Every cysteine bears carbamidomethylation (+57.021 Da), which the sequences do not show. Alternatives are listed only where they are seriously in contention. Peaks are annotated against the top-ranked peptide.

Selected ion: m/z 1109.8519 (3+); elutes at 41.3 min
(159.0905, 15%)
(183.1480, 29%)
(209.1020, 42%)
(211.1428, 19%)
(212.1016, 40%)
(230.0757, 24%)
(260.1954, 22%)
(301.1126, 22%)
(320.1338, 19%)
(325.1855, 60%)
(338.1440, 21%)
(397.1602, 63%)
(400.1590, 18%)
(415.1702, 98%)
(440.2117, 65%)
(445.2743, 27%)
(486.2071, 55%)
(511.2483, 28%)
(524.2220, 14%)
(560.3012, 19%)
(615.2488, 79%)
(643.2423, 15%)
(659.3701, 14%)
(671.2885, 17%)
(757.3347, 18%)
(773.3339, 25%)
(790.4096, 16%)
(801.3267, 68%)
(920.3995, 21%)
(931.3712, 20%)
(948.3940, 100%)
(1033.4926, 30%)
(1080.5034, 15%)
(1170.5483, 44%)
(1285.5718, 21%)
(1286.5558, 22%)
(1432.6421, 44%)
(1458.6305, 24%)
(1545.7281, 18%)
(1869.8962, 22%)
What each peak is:
* 948.3940 = b7
* 415.1702 = b3
* 615.2488 = b5
* 801.3267 = b6
* 440.2117 = int(PIND)
* 397.1602 = b3-H2O
* 325.1855 = int(PIN)
* 486.2071 = b4
* 1170.5483 = y10
* 1432.6421 = y12
* 209.1020 = int(HA)
* 212.1016 = int(PN)
* 1033.4926 = y9
* 183.1480 = int(PI-CO)
* 511.2483 = int(PINDA)
* 445.2743 = y4
* 773.3339 = a6
* 1458.6305 = b12
* 230.0757 = int(ND)
* 1869.8962 = y16
* 301.1126 = int(NDA)
* 260.1954 = y2
* 338.1440 = int(HAE)
* 920.3995 = a7
* 1285.5718 = y11
* 931.3712 = b7-NH3
* 320.1338 = int(HAE-H2O)
* 560.3012 = y5
* 211.1428 = int(PI)
* 1545.7281 = y13
* 400.1590 = int(FDH)
* 790.4096 = y7
* 159.0905 = Imm-W
* 524.2220 = int(HAEW)
* 659.3701 = y6
Ranking:
- NYHAEWFPINDAPNLIFDHNEMVDNAIK (confidence 0.99)
Modified residues: none | Chemical formula: C151H215N39O45S | Calculated mass: 3326.5455 Da | Cleavages seen: 16 of 27 | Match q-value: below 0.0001 | Protein match: NUDIX hydrolase (Fjoh_1117, A5FKX3) | Residues: 113-140 | Species: Flavobacterium johnsoniae | Measured neutral mass: 3326.534 Da | Residues the ladder does not order: N1-H3, P8-A12, P13-L15, N20-E21, N25-A26, I27-K28

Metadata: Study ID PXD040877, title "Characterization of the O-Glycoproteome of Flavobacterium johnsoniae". The sample was taken from Flavobacterium johnsoniae UW101. Experimental condition: strain: UW101; material: soluble fraction; extract: SDS-PAGE gel bands, trypsin digest. The proteins underwent trypsin digestion. MS/MS acquired on Orbitrap Fusion Lumos.